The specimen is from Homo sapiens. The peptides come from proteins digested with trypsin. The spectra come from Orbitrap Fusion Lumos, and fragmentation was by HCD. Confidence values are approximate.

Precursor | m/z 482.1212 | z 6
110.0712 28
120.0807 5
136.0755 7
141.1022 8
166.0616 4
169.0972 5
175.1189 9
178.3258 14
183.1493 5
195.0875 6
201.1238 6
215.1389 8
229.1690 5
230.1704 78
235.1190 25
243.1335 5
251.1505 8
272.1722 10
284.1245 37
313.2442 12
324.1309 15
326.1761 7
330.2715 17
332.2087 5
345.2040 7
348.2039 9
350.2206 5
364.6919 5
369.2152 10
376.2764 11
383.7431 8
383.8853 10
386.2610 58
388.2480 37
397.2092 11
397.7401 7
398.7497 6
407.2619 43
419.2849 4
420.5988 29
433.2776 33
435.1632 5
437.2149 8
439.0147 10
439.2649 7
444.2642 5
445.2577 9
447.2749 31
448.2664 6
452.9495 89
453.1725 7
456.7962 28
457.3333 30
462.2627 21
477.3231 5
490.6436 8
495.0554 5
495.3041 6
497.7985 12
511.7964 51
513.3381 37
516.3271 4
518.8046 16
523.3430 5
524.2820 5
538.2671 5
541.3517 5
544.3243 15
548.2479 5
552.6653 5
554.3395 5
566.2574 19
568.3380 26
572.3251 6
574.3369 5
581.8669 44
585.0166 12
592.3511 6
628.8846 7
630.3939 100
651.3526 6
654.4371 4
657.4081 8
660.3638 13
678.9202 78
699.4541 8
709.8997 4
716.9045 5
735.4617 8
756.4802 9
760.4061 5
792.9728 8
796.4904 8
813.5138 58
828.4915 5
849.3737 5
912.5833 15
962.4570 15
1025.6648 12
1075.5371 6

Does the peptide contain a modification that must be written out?
Yes, this peptide carries a TMT 6/10/11-plex tag on K2 and a TMT 6/10/11-plex tag on K21.

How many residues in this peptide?
A total of 22 residues.

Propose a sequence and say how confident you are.
VK[+229.1629]LEGHELPADLPPHLVPPSK[+229.1629]R
Match confidence: 0.99

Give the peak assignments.
y1 175.12
y5 813.51
y5 2+ 407.26
y6 912.58
y6 2+ 456.80
y7 1025.66
y7 2+ 513.34
y8 2+ 581.87
y8 3+ 388.25
y9 2+ 630.39
y9 3+ 420.60
y10 2+ 678.92
y10 3+ 452.95
y11 2+ 735.46
y11 3+ 490.64
y12 2+ 792.97
y13 2+ 828.49
y13 3+ 552.67
y14 3+ 585.02
b2 457.33
b2 2+ 229.17
b4 699.45
b5 756.48
b6 2+ 447.27
b7 2+ 511.80
b8 2+ 568.34
b11 2+ 709.90
y4-NH3 2+ 350.22
y5-NH3 796.49
y5-NH3 2+ 398.75
int PA-CO 141.10
int PA 169.10
int GH 195.09
int LE-CO 215.14
int PH 235.12
int LE 243.13
int HL 251.15
int PAD 284.12
int EGH 324.13
int PHL 348.20
int LPAD 397.21
int LEGH 437.21
int LPPH 445.26
int EGHE 453.17
int PPHLV 544.32
immonium H 110.07
tag ion 230.17

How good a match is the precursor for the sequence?
Compared with the calculated m/z (482.1214), the error amounts to -0.5 ppm.

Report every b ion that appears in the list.
b2, b4, b5, b6, b7, b8 and b11.